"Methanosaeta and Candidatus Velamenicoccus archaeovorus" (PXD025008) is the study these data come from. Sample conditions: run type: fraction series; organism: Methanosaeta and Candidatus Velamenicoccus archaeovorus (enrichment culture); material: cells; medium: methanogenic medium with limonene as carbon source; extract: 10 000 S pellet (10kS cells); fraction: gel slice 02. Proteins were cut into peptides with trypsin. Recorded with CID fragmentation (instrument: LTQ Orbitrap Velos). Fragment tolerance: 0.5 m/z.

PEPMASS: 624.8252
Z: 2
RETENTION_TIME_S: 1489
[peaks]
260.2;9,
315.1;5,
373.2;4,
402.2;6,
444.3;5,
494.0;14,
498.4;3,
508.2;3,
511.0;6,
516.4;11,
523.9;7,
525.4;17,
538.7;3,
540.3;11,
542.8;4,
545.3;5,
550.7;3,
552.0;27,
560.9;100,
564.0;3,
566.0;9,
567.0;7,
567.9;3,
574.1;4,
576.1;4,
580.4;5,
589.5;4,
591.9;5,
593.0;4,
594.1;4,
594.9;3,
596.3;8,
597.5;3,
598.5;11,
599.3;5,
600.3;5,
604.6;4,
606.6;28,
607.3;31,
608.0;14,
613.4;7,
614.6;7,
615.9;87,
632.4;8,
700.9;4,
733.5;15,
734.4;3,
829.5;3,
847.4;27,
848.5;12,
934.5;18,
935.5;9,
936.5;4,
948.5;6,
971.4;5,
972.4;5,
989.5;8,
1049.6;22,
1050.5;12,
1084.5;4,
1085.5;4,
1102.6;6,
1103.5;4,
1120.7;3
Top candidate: GAAN[Deamidated]SNTSTAILK
Confidence: 0.98
Formula: C51H89N15O21 | Theoretical neutral mass: 1247.6357 Da | Mass error: +0.1 ppm | Order not shown by the fragments: L12-K13
Ions assigned: 260.2 is y2+, 315.1 is b4+, 373.2 is y3+, 402.2 is b5+, 444.3 is y4+, 516.4 is y10-H2O++ or b6+, 525.4 is y10++, 545.3 is y5+, 552.0 is y11-H2O++, 560.9 is y11++, 596.3 is y12++, 615.9 is precursor-H2O++, 632.4 is y6+, 733.5 is y7+, 734.4 is y7+ M+1, 829.5 is y8-H2O+, 847.4 is y8+, 848.5 is y8+ M+1, 934.5 is y9+, 935.5 is y9+ M+1, 971.4 is b11-H2O+, 989.5 is b11+, 1049.6 is y10+, 1050.5 is y10+ M+1, 1084.5 is b12-H2O+, 1120.7 is y11+